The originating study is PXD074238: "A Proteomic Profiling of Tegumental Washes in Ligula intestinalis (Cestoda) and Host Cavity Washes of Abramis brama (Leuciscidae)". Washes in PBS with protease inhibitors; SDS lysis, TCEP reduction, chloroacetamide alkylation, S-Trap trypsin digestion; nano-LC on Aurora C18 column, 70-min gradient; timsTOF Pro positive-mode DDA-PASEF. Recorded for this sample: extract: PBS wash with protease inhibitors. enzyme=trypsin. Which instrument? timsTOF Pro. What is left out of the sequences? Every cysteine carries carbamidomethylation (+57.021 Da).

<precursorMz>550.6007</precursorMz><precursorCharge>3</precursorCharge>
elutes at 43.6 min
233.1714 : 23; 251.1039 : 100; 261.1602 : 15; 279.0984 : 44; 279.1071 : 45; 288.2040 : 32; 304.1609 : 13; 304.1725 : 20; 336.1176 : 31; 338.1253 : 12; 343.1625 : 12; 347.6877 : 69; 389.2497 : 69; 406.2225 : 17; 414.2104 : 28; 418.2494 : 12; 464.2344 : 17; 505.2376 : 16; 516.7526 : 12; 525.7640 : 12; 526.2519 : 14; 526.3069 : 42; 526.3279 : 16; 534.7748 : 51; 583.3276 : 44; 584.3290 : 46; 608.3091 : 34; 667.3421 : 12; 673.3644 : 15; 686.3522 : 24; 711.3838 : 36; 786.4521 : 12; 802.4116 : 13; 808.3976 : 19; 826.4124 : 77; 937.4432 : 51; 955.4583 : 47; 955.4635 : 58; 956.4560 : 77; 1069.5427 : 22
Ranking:
- DYGVFLEDQGHTLR (confidence 99%)
Elemental formula: C73H108N20O24; Calculated mass: 1648.7845 Da; Matched intensity: 61%; Bonds covered: 11 of 13; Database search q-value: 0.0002; Precursor neutral mass: 1648.780 Da; Order taken from the database: D1-Y2, L13-R14
Peaks accounted for: 251.10 (a2), 261.16 (internal-FL), 279.10 (b2), 288.20 (y2), 336.12 (b3), 347.69 (y6-NH3^2), 389.25 (y3), 525.76 (y9-H2O^2), 526.31 (y4), 534.77 (y9^2), 583.33 (y5), 608.31 (y10^2), 686.35 (y12^2), 711.38 (y6), 808.40 (y7-H2O), 826.41 (y7), 937.44 (y8-H2O), 955.46 (y8)